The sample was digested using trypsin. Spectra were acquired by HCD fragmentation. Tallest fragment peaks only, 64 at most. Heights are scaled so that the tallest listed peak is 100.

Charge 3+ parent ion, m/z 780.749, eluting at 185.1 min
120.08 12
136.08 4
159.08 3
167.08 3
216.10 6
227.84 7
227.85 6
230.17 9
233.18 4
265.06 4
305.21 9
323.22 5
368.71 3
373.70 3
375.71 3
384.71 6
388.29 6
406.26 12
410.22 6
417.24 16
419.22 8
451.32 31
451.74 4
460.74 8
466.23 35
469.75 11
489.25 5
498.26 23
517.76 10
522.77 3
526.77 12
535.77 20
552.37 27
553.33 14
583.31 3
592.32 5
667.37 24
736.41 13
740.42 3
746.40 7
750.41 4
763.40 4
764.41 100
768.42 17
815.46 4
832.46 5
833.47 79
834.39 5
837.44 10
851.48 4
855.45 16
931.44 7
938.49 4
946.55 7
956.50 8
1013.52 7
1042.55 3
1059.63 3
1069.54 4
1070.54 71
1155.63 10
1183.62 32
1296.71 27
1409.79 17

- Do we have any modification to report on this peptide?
  Yes, specifically a TMTpro tag on the N-terminus, phosphorylation on S13 and a TMTpro tag on K16.

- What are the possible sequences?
  [+304.2071]-TFNTSTGGLLLPS[+79.9663]DTK[+304.2071] - 0.99

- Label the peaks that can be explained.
  120.08 is immonium F, 159.08 is internal TG, 216.10 is internal NT, 265.06 is internal PS[+79.9663], 305.21 is cleaved tag, 368.71 is y4-H3PO4^2+, 406.26 is b1, 417.24 is y5-H3PO4^2+, 451.32 is y1, 466.23 is y5^2+, 522.77 is y6^2+, 552.37 is y2, 553.33 is b2, 667.37 is b3, 736.41 is y4-H3PO4, 740.42 is a4, 750.41 is b4-H2O, 768.42 is b4, 833.47 is y5-H3PO4, 834.39 is y4, 837.44 is y13^2+, 855.45 is b5, 931.44 is y5, 938.49 is b6-H2O, 946.55 is y6-H3PO4, 956.50 is b6, 1013.52 is b7, 1042.55 is a8, 1059.63 is y7-H3PO4, 1070.54 is b8, 1155.63 is a9, 1183.62 is b9, 1296.71 is b10, 1409.79 is b11

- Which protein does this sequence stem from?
  X-ray repair cross-complementing protein 6 (XRCC6, P12956), residues 302 to 317.

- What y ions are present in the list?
  y1, y2, y4, y5, y6 and y13.

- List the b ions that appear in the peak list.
  b1, b2, b3, b4, b5, b6, b7, b8, b9, b10 and b11.